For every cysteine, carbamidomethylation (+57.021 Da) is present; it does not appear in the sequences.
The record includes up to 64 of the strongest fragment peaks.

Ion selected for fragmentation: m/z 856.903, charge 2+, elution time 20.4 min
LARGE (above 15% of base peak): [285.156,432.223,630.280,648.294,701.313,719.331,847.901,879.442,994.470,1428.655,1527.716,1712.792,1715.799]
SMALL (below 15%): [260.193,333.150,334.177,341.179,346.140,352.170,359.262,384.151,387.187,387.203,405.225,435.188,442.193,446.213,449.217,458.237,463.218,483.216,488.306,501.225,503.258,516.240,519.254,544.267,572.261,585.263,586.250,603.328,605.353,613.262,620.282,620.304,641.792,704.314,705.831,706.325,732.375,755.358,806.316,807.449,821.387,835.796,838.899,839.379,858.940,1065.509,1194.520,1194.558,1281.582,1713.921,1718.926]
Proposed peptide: ANVFSEAN(deam)FEDEVLK [0.99]
Monoisotopic mass: 1711.7941 Da; Bonds covered: 13 of 14; Residues the ladder does not order: L14-K15
Annotated peaks: 260.193 (y2) | 285.156 (b3) | 334.177 (internal VFS) | 359.262 (y3) | 432.223 (b4) | 435.188 (internal FSEA) | 463.218 (internal VFSE) | 488.306 (y4) | 519.254 (b5) | 603.328 (y5) | 620.304 (a6) | 630.280 (b6-H2O) | 648.294 (b6) | 701.313 (b7-H2O) | 705.831 (y12-H2O^2) | 706.325 (y12-NH3^2) | 719.331 (b7) | 732.375 (y6) | 755.358 (y13-H2O^2) | 821.387 (y14^2) | 847.901 (prec-H2O^2) | 879.442 (y7) | 994.470 (y8) | 1065.509 (y9) | 1194.558 (y10) | 1281.582 (y11) | 1428.655 (y12) | 1527.716 (y13) | 1712.792 (prec)

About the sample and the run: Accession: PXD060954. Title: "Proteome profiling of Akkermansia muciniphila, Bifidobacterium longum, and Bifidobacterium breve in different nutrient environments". Biological source: Akkermansia muciniphila ATCC BAA-835. Recorded for this sample: strain: ATCC BAA-835; treatment: monoculture; medium: BHI base medium; material: cell pellet; time: 24 h. Protease: trypsin. Instrument | timsTOF Pro.